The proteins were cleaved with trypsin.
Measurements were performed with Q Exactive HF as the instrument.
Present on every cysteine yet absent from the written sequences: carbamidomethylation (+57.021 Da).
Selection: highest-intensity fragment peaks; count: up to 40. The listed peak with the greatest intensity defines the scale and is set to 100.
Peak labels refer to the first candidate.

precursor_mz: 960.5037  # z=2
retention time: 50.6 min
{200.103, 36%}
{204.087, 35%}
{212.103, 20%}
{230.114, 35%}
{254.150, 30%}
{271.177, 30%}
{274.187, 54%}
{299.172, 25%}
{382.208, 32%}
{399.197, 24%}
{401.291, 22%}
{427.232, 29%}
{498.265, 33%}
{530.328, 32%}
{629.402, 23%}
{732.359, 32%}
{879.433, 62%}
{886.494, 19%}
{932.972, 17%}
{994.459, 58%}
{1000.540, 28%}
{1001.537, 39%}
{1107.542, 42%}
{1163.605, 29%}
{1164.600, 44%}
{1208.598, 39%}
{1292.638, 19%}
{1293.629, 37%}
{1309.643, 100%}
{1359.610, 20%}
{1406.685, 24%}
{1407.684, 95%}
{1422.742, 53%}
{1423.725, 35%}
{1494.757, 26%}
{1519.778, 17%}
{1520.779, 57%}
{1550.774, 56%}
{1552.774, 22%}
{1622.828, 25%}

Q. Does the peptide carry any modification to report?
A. No modification to report.

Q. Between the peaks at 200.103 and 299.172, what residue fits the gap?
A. Peak-to-peak difference 99.069; matches valine (V), residue mass 99.068.

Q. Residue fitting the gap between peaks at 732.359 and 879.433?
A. Difference 147.074, in line with phenylalanine (F) (residue mass 147.068).

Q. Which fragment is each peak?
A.
y2 +VR	274.187
y7	732.359
y8 +F	879.433
y9 +D	994.459
y10 +I	1107.542
y11 +T	1208.598
y12 +T	1309.643
y13 +L	1422.742
y15 +GA	1550.774
b3 +AGA	200.103
b4 +V	299.172
b6 +AG	427.232
b7 +A	498.265
a4	271.177

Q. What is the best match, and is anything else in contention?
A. AGAVAGALTTIDFGANTDVR
Confidence: fairly confident
Likely also present: GLTQLNEYNEQVELLR [z=2] - y3 401.291, y4 530.328, y5 629.402, y7 886.494, y8 1000.540, y9 1163.605, y11 1406.685, y12 1519.778